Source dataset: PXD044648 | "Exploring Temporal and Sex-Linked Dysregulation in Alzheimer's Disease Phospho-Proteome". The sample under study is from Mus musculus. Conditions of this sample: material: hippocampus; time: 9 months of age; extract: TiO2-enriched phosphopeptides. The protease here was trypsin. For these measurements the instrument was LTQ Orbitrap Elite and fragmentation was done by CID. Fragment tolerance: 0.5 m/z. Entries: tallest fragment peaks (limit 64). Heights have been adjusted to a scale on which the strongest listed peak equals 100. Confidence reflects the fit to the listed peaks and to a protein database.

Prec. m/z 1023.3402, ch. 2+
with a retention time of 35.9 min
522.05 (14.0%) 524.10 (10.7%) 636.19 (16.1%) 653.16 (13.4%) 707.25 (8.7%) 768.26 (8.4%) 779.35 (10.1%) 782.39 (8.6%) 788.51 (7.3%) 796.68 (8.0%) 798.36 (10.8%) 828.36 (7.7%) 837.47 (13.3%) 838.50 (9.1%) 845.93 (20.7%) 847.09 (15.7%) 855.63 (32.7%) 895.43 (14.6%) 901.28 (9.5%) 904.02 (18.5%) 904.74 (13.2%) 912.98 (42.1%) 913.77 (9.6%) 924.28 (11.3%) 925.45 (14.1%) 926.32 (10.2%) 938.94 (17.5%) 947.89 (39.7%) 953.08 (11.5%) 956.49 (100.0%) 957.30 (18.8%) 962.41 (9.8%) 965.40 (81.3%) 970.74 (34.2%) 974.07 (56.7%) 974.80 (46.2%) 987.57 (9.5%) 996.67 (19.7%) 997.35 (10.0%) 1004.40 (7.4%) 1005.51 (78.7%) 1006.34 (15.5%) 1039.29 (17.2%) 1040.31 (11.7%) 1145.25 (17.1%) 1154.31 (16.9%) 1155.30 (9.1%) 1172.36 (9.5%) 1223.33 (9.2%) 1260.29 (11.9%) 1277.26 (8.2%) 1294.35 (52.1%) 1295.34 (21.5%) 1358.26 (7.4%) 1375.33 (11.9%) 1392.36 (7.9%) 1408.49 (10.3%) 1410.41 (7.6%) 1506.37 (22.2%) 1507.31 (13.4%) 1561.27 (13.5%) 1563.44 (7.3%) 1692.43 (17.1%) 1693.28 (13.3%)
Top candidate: EPEEGEDDRDS(ph)ANGEDDS (firm, 99%)
Calculated mass: 2044.6655 Da
Share of listed intensity explained: 34%
Backbone bonds with an ion: 10 of 17
Source protein: Heterogeneous nuclear ribonucleoproteins C1/C2 (Hnrnpc, Q9Z204)
Position in protein: 296-313
Taxon: Mus musculus
Neutral mass: 2044.666 Da
Assigned peaks: 974.07 is p-H3PO4++, 970.74 is b17++, 1506.37 is b13-H2O, 845.93 is y15++, 1039.29 is b9-H2O, 1145.25 is y10, 1692.43 is b15-H2O, 1154.31 is b10-H2O, 636.19 is y6, 522.05 is y5, 1561.27 is y14, 653.16 is b6-H2O, 1507.31 is b13-H2O 13C, 1693.28 is b15-H2O 13C, 1375.33 is y12, 1260.29 is y11, 1040.31 is b9-H2O 13C, 524.10 is b5-H2O, 1172.36 is b10, 901.28 is b8, 1155.30 is b10-H2O 13C, 707.25 is y7, 768.26 is b7-H2O, 1277.26 is y12-H3PO4, 1392.36 is b12-H2O, 1410.41 is b12, 1358.26 is y12-NH3, 1563.44 is b14-H2O